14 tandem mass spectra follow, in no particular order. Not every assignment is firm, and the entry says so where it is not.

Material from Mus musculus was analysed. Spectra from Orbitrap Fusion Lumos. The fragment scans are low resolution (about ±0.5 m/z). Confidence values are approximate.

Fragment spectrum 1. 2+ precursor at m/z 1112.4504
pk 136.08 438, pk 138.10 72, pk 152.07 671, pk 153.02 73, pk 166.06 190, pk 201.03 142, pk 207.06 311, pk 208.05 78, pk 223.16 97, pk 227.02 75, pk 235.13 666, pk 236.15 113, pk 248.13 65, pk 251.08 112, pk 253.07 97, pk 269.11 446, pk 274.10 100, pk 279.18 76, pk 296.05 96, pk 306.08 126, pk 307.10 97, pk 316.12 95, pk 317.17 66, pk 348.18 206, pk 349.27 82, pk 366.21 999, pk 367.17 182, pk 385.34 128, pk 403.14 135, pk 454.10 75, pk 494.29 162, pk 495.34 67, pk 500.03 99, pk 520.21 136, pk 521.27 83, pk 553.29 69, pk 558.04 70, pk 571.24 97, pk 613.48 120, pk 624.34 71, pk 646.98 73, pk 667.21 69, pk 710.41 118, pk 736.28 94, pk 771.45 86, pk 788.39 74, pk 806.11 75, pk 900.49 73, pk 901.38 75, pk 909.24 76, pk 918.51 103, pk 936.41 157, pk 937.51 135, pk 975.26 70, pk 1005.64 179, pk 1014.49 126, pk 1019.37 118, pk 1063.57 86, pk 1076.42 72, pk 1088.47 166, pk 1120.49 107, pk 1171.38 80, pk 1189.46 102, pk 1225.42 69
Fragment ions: none
Rank 1: no reliable match

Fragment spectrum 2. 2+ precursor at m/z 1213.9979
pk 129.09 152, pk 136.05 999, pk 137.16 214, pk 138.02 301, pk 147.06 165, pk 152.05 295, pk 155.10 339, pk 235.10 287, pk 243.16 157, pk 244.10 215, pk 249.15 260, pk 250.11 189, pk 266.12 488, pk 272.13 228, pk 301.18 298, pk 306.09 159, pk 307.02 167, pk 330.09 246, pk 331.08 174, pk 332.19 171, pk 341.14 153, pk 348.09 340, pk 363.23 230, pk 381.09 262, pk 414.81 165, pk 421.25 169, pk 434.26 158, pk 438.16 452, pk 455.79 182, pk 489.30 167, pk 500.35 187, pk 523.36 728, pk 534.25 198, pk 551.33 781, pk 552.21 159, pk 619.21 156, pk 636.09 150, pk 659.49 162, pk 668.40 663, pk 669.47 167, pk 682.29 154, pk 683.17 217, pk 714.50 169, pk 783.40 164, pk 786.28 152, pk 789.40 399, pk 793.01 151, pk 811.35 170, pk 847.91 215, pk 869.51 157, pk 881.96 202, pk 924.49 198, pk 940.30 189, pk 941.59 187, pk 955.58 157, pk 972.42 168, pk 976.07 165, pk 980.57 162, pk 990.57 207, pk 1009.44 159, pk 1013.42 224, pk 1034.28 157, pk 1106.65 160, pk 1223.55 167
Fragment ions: 136.05 imm Y | 551.33 b(5) | 668.40 y(6) | 266.12 b(2) | 438.16 b(4) | 381.09 b(3) | 249.15 b(2)-NH3 | 363.23 b(3)-H2O | 534.25 b(5)-NH3 | 924.49 b(8) | 811.35 b(7) | 669.47 y(6)+i | 1223.55 b(11)-H3PO4 | 147.06 y(1) | 783.40 a(7) | 552.21 b(5)+i | 1009.44 y(9) | 434.26 y(4) | 129.09 y(1)-H2O
Rank 1: HQDGLPYIDDS[Phospho]PSSS[Phospho]PHLSSK (confidence 65%); HQDGLPYIDDSPS[Phospho]SS[Phospho]PHLSSK (confidence 10%); HQDGLPYIDDSPSS[Phospho]S[Phospho]PHLSSK (confidence 10%); HQDGLPYIDDS[Phospho]PSS[Phospho]SPHLSSK (confidence 5%)
The site of the modification is ambiguous.

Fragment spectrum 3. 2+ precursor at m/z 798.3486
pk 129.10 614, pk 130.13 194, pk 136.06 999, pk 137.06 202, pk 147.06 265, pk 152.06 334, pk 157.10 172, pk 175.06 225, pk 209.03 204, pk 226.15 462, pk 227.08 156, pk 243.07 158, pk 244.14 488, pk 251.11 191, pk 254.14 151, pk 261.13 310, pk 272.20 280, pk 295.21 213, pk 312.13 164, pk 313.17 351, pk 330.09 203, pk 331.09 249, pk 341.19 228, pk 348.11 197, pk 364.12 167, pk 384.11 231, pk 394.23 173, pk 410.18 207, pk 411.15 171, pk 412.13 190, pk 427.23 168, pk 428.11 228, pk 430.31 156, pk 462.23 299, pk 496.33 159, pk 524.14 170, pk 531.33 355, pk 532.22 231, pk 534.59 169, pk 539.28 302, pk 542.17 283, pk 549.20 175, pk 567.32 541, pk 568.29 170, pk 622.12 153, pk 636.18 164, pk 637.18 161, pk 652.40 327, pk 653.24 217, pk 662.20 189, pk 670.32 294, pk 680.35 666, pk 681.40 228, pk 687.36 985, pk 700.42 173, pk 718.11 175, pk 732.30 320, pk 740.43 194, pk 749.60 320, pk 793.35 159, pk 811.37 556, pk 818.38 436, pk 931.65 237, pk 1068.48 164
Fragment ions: 687.36 y(6) | 680.35 b(7)-H3PO4 | 129.10 y(1)-H2O | 811.37 b(8)-H3PO4 | 567.32 b(6)-H3PO4 | 244.14 b(3)-H2O | 818.38 y(7) | 749.60 parent-H3PO4(2+) | 261.13 y(2) | 462.23 y(4) | 670.32 y(6)-NH3 | 147.06 a(2) or y(1) | 331.09 b(4)-H3PO4 | 681.40 b(7)-H3PO4+i | 175.06 b(2) | 157.10 b(2)-H2O | 568.29 b(6)-H3PO4+i | 1068.48 y(9) | 243.07 y(2)-H2O | 430.31 b(5)-H3PO4
Rank 1: SSSS[Phospho]VHLMPQSNNK (confidence 50%); SSS[Phospho]SVHLMPQSNNK (confidence 40%)
The site of the modification is ambiguous.

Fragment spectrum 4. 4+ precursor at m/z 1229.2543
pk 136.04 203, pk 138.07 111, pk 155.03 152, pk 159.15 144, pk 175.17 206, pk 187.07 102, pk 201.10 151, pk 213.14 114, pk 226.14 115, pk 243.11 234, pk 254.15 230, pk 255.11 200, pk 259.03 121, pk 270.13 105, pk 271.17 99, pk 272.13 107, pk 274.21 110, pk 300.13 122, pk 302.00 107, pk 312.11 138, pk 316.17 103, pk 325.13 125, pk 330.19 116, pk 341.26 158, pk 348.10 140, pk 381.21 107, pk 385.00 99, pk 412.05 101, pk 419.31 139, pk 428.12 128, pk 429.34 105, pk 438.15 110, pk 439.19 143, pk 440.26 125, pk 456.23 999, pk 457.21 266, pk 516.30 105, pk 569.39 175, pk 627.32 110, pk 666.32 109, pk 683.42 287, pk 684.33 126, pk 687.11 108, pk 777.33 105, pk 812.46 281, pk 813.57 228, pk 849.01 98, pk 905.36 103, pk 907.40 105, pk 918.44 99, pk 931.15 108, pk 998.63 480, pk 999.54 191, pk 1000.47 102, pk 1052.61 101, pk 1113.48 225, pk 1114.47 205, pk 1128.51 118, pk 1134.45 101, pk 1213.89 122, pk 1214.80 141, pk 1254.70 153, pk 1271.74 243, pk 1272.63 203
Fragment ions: none
Rank 1: unassigned

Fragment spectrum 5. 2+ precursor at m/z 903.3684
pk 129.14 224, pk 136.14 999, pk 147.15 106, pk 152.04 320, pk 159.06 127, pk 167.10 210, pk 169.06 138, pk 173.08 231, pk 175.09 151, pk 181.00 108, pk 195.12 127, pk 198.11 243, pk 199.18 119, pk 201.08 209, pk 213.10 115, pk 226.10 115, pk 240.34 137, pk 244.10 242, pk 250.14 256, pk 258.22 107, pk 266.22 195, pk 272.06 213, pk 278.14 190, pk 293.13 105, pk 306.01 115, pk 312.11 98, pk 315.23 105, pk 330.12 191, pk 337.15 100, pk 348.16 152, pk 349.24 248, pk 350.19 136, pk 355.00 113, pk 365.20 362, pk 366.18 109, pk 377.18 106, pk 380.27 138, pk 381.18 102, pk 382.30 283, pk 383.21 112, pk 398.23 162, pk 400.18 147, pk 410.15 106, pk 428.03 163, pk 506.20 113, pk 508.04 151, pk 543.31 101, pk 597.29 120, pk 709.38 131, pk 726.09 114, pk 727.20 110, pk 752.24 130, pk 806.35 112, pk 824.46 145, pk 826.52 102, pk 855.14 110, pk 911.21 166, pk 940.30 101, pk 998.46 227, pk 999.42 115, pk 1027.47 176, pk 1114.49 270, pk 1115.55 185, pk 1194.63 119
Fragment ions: 1114.49 y(10) | 244.10 y(2) | 173.08 a(2) | 129.14 y(1)-H2O | 201.08 b(2) | 1027.47 y(9) | 398.23 b(4)-H3PO4 | 400.18 y(4)-H3PO4 | 709.38 y(6)-NH3 | 597.29 y(5) | 226.10 y(2)-H2O | 147.15 y(1) | 940.30 y(8) | 312.11 b(3)-NH3
Rank 1: AEQS[Phospho]PVSSDVEVSS[Phospho]PK (confidence 70%); AEQS[Phospho]PVSSDVEVS[Phospho]SPK (confidence 25%)
The site of the modification is ambiguous.

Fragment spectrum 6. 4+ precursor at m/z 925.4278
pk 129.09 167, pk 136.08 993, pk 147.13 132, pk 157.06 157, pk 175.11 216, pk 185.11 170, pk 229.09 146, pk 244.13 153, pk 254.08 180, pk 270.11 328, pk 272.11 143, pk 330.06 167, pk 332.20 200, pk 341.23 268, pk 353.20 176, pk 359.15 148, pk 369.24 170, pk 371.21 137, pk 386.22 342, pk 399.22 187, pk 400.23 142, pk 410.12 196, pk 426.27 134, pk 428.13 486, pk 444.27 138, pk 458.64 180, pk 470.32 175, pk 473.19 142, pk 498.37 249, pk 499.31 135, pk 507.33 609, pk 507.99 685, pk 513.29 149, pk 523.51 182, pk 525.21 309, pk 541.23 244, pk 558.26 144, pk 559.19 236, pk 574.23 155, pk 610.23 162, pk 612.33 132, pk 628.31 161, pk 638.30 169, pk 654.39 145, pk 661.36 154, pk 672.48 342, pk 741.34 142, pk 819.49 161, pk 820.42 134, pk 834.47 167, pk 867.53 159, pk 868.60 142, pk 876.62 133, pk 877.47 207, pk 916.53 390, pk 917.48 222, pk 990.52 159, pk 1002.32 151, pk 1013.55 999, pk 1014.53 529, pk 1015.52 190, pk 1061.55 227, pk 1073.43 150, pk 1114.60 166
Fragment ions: none
Rank 1: not identified

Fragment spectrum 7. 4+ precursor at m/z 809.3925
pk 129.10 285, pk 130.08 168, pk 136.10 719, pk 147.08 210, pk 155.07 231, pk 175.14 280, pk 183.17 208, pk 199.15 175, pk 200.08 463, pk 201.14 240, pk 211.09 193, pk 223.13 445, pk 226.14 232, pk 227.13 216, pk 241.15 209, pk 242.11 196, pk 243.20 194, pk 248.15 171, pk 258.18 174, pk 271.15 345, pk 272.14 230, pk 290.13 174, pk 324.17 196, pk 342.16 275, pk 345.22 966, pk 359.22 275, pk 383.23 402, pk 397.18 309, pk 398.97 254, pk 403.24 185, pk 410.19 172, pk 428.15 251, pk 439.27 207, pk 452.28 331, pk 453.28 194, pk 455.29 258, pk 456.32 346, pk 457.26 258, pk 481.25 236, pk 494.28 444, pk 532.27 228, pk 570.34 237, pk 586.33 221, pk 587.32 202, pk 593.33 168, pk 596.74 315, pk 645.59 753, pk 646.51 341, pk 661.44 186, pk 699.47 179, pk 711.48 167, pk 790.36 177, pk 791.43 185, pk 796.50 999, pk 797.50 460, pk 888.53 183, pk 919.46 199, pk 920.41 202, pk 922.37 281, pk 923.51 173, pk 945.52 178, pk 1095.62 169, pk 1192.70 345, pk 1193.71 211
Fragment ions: none
Rank 1: no confident match

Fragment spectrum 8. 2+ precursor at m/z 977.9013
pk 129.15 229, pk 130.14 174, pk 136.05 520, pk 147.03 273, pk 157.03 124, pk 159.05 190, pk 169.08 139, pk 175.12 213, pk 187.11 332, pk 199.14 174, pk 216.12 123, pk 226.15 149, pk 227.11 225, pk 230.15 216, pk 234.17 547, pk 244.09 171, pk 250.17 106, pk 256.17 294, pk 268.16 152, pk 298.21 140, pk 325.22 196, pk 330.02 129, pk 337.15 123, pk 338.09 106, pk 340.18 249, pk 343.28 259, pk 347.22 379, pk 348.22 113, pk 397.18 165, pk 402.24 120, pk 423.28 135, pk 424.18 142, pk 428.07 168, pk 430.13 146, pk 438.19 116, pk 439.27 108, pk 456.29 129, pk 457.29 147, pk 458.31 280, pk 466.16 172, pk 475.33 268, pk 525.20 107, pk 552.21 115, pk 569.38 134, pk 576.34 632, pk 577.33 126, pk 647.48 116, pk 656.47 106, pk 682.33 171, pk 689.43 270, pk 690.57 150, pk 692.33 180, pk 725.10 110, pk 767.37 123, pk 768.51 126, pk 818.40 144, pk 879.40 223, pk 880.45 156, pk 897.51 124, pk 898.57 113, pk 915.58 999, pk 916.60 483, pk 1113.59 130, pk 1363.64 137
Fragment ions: 915.58 y(8) | 576.34 y(5) | 234.17 y(2) | 916.60 y(8)+i | 347.22 y(3) | 187.11 b(2) | 256.17 b(3)-H3PO4 | 458.31 y(4)-NH3 or y(8)(2+) | 147.03 y(1) | 689.43 y(6) | 475.33 y(4) | 343.28 b(4)-H3PO4 | 129.15 y(1)-H2O | 879.40 y(16)-H3PO4(2+) | 159.05 a(2) | 690.57 y(6)+i | 457.29 y(4)-H2O | 430.13 b(5)-H3PO4 | 818.40 y(7) | 169.08 b(2)-H2O | 1113.59 y(10)-H3PO4 | 577.33 y(5)+i | 897.51 y(8)-H2O | 216.12 y(2)-H2O
Rank 1: VSS[Phospho]SSSES[Phospho]EPELTQLSK (confidence 25%); VSSS[Phospho]SSES[Phospho]EPELTQLSK (confidence 20%); VSSSS[Phospho]SES[Phospho]EPELTQLSK (confidence 10%); VS[Phospho]SSSSES[Phospho]EPELTQLSK (confidence 10%)
The site of the modification is ambiguous.

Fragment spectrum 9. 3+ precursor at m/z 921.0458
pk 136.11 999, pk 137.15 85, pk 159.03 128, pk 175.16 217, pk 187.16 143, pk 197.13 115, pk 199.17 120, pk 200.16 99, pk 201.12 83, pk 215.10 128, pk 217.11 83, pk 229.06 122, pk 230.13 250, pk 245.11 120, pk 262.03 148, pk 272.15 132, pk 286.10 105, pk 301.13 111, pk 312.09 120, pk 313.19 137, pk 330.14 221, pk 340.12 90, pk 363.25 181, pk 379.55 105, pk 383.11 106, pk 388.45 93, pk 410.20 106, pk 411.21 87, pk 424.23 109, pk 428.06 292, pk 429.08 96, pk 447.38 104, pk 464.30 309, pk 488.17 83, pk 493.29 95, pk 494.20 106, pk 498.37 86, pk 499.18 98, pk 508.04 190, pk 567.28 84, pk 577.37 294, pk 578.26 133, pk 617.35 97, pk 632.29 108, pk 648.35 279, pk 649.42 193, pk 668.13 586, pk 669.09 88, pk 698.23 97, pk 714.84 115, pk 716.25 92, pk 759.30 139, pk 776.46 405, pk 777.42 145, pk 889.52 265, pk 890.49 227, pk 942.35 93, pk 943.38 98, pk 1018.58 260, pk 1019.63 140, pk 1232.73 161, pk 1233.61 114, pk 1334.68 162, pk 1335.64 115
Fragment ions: 776.46 y(7) | 464.30 y(4) | 577.37 y(5) | 648.35 y(6) | 889.52 y(8) | 1018.58 y(9) | 230.13 b(2) | 175.16 y(1) | 363.25 y(3) | 1232.73 y(11) | 777.42 y(7)+i | 1019.63 y(9)+i | 578.26 y(5)+i | 245.11 y(2)-NH3 | 1233.61 y(11)+i | 301.13 b(3) | 499.18 b(5)-H2O | 716.25 b(13)-H3PO4(2+)
Rank 1: TQASES[Phospho]FSS[Phospho]DEEADVELQAITTSR (confidence 30%); TQASESFS[Phospho]S[Phospho]DEEADVELQAITTSR (confidence 25%); TQAS[Phospho]ESFSS[Phospho]DEEADVELQAITTSR (confidence 20%); TQASES[Phospho]FS[Phospho]SDEEADVELQAITTSR (confidence 5%)
The site of the modification is ambiguous.

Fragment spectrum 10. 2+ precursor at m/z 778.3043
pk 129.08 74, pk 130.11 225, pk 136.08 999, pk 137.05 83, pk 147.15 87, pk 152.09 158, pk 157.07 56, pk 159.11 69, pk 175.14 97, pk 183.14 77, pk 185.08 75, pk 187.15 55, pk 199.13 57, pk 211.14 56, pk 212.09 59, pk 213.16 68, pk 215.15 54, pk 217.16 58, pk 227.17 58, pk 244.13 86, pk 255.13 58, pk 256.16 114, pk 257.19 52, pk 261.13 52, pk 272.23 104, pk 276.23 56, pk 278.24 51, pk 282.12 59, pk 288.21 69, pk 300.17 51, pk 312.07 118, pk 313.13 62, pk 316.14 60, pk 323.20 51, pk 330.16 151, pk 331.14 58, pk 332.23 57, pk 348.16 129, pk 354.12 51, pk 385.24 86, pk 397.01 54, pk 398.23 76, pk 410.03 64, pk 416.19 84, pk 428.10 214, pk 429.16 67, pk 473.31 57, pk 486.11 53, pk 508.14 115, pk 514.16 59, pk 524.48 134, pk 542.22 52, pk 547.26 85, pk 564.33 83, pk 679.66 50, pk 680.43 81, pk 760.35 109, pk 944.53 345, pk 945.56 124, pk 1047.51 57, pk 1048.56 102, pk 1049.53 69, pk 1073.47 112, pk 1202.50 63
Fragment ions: 944.53 y(8) | 945.56 y(8)+i | 256.16 b(2)-H3PO4 | 1073.47 y(9) | 272.23 y(2) | 175.14 y(1) | 385.24 b(3)-H3PO4 | 547.26 y(5) | 416.19 y(4) | 398.23 y(4)-H2O | 159.11 imm W | 1202.50 y(10) | 514.16 b(4)-H3PO4 | 255.13 y(2)-NH3 | 157.07 y(1)-H2O | 354.12 b(2)
Rank 1: S[Phospho]WEEPNWMGSPR (confidence 99%)

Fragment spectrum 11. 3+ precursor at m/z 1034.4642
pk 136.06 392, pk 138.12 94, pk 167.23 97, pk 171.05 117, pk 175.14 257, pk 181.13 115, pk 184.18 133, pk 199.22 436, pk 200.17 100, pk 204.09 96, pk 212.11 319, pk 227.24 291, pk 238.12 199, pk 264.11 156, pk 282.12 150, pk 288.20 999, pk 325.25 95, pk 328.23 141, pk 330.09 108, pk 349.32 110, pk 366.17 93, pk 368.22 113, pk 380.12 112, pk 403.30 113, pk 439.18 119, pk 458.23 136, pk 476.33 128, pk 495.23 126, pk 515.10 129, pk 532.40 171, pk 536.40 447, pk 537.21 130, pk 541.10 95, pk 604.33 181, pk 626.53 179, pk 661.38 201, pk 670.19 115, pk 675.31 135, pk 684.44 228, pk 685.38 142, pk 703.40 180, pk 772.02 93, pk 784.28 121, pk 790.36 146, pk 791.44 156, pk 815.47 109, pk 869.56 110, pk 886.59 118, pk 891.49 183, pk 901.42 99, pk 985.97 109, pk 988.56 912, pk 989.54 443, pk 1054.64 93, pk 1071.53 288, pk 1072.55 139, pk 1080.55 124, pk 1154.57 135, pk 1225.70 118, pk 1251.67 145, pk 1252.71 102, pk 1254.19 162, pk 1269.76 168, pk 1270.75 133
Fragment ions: none
Rank 1: unassigned

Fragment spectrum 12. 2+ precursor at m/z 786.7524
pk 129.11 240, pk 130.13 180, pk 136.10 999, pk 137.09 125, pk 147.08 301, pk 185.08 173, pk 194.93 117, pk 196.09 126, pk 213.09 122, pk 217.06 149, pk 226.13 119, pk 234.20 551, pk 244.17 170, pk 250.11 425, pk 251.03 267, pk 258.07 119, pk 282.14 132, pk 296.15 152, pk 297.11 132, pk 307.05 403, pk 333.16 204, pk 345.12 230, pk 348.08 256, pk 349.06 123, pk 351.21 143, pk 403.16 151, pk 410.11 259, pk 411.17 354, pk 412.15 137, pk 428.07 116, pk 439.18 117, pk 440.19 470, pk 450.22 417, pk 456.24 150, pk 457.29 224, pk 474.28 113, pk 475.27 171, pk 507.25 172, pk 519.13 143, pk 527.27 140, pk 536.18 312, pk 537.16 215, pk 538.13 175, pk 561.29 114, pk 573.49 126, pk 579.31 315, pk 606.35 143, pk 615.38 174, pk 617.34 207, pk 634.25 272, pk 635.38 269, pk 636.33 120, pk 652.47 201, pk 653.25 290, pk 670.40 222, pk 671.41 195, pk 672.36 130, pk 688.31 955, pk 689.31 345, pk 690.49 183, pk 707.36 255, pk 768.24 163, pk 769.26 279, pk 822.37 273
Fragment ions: 234.20 y(2) | 450.22 y(4) | 579.31 y(5) | 147.08 y(1) | 653.25 b(6)-H3PO4 | 822.37 y(7) | 707.36 y(6) | 129.11 y(1)-H2O | 768.24 b(7)-H3PO4 | 213.09 b(2)-H2O | 561.29 y(5)-H2O
Rank 1: ETS[Phospho]S[Phospho]GEDQESESK (confidence 40%); ET[Phospho]SS[Phospho]GEDQESESK (confidence 30%); ET[Phospho]S[Phospho]SGEDQESESK (confidence 25%)
The site of the modification is ambiguous.

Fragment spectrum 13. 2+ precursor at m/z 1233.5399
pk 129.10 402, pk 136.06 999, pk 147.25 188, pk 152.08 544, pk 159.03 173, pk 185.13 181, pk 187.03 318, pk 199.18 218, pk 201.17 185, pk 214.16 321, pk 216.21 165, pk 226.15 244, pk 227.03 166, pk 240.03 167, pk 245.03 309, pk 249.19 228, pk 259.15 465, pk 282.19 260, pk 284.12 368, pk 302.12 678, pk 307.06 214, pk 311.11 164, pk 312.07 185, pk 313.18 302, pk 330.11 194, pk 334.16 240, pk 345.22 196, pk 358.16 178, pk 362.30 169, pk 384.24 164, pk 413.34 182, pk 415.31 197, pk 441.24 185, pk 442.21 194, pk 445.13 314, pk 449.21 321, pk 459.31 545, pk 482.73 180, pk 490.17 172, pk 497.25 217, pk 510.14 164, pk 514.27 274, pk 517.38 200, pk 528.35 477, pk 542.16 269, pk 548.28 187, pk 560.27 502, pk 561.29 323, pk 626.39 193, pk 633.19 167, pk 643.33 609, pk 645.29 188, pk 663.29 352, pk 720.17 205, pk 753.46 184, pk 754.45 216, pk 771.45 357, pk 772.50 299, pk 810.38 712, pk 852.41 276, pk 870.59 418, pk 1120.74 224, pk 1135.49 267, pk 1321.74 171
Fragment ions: 136.06 imm Y | 643.33 y(6)-H3PO4 | 459.31 y(4) | 560.27 b(5)-H2O | 528.35 y(5)-H3PO4 | 259.15 b(2)-H2O | 870.59 y(8)-H3PO4 | 129.10 y(1)-H2O | 771.45 y(7)-H3PO4 | 663.29 a(6) | 445.13 b(4)-H2O | 852.41 y(7)-NH3 | 334.16 b(3) | 249.19 a(2) | 345.22 y(3)-NH3 | 442.21 y(4)-NH3 | 626.39 y(5) | 147.25 y(1) | 441.24 y(4)-H2O | 1321.74 y(12)-H3PO4 | 362.30 y(3)
Rank 1: EFGEDLVEQNSSYVQDS[Phospho]PSKK (confidence 98%)

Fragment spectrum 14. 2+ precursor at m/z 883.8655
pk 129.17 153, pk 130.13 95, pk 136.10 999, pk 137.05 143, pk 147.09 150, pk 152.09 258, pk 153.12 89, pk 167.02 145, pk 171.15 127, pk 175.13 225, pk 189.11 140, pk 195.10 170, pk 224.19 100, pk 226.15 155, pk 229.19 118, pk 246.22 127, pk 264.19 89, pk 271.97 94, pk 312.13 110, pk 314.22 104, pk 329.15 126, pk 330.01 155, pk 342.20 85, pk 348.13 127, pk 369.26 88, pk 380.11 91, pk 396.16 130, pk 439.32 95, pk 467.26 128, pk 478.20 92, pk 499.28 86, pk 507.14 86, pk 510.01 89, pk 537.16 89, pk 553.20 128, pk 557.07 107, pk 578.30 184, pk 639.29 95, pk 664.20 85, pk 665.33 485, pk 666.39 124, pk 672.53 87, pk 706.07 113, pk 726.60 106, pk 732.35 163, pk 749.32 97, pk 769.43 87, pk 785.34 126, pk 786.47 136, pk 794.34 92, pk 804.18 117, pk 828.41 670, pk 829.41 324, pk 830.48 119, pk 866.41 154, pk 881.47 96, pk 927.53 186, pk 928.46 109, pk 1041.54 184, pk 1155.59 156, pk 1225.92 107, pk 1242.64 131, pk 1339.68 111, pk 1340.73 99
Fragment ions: none
Rank 1: no reliable match